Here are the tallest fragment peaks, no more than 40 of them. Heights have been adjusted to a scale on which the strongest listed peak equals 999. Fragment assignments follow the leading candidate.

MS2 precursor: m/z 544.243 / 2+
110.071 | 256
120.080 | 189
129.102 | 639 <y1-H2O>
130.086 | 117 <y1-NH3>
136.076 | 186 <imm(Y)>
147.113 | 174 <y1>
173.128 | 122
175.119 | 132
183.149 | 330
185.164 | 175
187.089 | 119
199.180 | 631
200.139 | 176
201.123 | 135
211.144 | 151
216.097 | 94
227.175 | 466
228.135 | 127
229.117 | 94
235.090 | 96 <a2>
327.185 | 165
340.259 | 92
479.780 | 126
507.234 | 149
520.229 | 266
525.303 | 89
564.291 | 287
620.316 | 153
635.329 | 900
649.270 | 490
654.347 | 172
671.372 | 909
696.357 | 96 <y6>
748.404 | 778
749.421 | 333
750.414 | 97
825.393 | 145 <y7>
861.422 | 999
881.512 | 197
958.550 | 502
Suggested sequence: MMEASLYDK (confidence 90%)
Mods: none
Calculated mass: 1086.4726 Da
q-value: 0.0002
Likely also present: LIIVEGC(cam)QR/2 at m/z 544.30, with y1 175.12, b2 227.18, b3 340.26, y4 520.23, y5 649.27, y7 861.42

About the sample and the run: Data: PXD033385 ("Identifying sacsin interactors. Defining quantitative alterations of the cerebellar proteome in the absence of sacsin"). Species listed for the study: Homo sapiens and Mus musculus. Recorded for this sample: strain: C57BL/6; material: cerebellum; genotype: Sacs knockout; extract: whole tissue lysate (8 M urea); method: Orbitrap Exploris 480. Proteolysis: trypsin. Precursors were fragmented using HCD.